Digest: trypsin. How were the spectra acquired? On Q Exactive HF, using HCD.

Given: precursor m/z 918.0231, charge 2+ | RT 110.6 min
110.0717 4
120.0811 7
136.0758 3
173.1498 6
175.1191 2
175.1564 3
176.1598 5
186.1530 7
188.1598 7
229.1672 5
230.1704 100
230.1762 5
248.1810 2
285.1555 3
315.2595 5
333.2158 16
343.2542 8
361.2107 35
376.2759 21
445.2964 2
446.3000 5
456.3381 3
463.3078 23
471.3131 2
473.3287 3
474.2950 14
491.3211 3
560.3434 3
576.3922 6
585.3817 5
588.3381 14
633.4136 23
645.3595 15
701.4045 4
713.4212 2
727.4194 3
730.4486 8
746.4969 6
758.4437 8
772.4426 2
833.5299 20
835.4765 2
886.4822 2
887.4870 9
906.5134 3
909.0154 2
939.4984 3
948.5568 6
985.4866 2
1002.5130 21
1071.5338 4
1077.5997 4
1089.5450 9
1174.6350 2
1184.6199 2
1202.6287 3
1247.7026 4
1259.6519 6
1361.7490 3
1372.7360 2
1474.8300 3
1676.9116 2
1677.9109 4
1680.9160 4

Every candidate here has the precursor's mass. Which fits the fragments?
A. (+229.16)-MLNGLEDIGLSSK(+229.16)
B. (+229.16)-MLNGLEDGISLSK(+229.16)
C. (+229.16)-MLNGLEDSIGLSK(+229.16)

Option C: (+229.16)-MLNGLEDSIGLSK(+229.16).

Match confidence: firm
Peak annotations: 230.17 [intact tag], 285.16 [int. LNG], 333.22 [a1], 361.21 [b1], 376.28 [y1], 445.30 [y2-H2O], 446.30 [a2], 463.31 [y2], 474.30 [b2], 560.34 [a3], 576.39 [y3], 588.34 [b3], 633.41 [y4], 645.36 [b4], 730.45 [a5], 746.50 [y5], 758.44 [b5], 833.53 [y6], 887.49 [b6], 909.02 [parent-H2O^2], 948.56 [y7], 985.49 [b7-NH3], 1002.51 [b7], 1071.53 [b8-H2O], 1077.60 [y8], 1089.55 [b8], 1174.64 [a9], 1184.62 [b9-H2O], 1202.63 [b9], 1247.70 [y10], 1259.65 [b10], 1361.75 [y11], 1372.74 [b11], 1474.83 [y12]